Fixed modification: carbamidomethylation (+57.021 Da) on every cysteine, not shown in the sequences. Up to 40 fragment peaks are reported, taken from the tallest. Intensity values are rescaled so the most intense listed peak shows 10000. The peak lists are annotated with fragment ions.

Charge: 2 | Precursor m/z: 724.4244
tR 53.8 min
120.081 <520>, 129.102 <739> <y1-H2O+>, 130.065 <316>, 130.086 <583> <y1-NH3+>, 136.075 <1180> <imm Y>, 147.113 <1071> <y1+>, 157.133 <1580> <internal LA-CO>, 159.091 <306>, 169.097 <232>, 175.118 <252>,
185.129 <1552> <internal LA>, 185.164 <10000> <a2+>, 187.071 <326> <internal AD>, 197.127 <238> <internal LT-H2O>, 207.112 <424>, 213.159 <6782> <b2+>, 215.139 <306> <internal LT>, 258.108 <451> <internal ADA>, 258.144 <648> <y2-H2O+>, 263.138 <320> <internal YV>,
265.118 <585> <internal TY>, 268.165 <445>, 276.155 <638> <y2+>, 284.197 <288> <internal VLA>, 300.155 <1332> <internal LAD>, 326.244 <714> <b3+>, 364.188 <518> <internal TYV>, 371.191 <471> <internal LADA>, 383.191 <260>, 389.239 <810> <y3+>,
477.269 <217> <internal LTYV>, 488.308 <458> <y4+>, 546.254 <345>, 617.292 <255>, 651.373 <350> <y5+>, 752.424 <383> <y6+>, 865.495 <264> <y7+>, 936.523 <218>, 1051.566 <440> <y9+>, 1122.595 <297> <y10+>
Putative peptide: LVLADALTYVIEK [0.99]
PTMs: none; Molecular formula: C68H114N14O20; Calculated monoisotopic mass: 1446.8334 Da; Error: +0.6 ppm; Explained intensity: 90%; Bonds covered: 10 of 12; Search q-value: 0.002

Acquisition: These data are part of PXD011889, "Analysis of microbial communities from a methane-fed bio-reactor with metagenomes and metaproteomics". Sample conditions: organism: bioreactor microbial community (Methylocystis, Pseudoxanthomonas, Meiothermus); treatment: methane with selenate as electron acceptor. Proteolysis was carried out with trypsin. The fragmentation method was HCD, and the measurements were made on Q Exactive Plus.